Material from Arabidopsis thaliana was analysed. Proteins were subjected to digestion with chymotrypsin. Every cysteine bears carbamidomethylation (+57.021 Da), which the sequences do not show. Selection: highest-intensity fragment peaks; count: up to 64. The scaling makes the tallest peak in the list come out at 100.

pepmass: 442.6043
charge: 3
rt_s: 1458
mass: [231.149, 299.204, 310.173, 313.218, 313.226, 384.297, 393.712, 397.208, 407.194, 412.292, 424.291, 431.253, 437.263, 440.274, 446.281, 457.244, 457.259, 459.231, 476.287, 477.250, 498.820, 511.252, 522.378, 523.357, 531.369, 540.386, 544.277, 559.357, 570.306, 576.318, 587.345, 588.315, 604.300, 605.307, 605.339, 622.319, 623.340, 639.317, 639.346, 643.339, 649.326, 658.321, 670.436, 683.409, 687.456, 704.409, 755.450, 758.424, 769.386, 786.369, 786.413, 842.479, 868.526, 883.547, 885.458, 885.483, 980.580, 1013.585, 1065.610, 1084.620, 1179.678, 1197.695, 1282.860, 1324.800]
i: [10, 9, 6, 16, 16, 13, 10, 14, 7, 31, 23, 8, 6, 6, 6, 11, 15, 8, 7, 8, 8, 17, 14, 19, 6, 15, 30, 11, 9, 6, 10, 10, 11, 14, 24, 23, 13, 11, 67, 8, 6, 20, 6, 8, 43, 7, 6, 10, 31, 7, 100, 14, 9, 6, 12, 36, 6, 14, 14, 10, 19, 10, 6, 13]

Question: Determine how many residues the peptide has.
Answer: 11 residues long.

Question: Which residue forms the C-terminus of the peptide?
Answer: It is tyrosine (Y).

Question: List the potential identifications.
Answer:
1) KIAKVFKNSKY [99%]

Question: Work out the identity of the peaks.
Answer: {"y2": 310.173, "y3": 397.208, "y4": 511.252, "y5": 639.346, "y6": 786.413, "y6^2": 393.712, "y7": 885.483, "y8": 1013.585, "y9": 1084.620, "y10": 1197.695, "b3": 313.226, "b5": 540.386, "b6": 687.456, "y5-NH3": 622.319, "y6-NH3": 769.386, "y10-H2O": 1179.678, "b4-NH3": 424.291, "b5-H2O": 522.378, "b5-NH3": 523.357, "b6-NH3": 670.436, "int(IAKV)": 412.292}

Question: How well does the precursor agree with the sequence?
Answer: Using the theoretical m/z of 442.6028, one obtains an error of +3.3 ppm.